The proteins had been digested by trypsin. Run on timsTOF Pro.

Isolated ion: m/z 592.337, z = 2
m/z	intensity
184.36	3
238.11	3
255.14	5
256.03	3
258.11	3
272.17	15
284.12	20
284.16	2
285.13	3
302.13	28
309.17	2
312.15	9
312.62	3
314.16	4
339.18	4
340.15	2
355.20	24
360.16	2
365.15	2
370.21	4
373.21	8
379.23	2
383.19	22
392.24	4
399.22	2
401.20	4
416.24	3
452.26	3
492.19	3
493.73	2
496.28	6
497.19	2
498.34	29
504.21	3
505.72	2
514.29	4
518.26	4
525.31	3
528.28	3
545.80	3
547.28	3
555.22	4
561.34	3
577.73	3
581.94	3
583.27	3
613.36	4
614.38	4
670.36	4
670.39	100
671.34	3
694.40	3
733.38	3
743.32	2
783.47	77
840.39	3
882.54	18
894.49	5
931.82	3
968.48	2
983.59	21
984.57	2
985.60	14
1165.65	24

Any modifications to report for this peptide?
No modifications to list.

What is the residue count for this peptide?
A total of 11 residues.

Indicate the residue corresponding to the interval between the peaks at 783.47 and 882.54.
The residue mass of valine (V) is 99.07, which matches the gap of 99.07.

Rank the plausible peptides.
AETVLGDLIPR (confidence 99%)

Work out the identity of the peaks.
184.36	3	?
238.11	3	?
255.14	5	y2-17
256.03	3	?
258.11	3	?
272.17	15	y2
284.12	20	b3-18
284.16	2	?
285.13	3	?
302.13	28	b3
309.17	2	?
312.15	9	?
312.62	3	?
314.16	4	?
339.18	4	?
340.15	2	?
355.20	24	?
360.16	2	?
365.15	2	?
370.21	4	?
373.21	8	a4
379.23	2	?
383.19	22	b4-18
392.24	4	y7^2
399.22	2	?
401.20	4	b4
416.24	3	?
452.26	3	?
492.19	3	?
493.73	2	?
496.28	6	b5-18
497.19	2	?
498.34	29	y4
504.21	3	?
505.72	2	?
514.29	4	b5
518.26	4	?
525.31	3	?
528.28	3	?
545.80	3	?
547.28	3	?
555.22	4	?
561.34	3	?
577.73	3	?
581.94	3	?
583.27	3	?
613.36	4	y5
614.38	4	?
670.36	4	?
670.39	100	y6
671.34	3	?
694.40	3	?
733.38	3	?
743.32	2	?
783.47	77	y7
840.39	3	?
882.54	18	y8
894.49	5	b9-18
931.82	3	?
968.48	2	?
983.59	21	y9
984.57	2	?
985.60	14	?
1165.65	24	?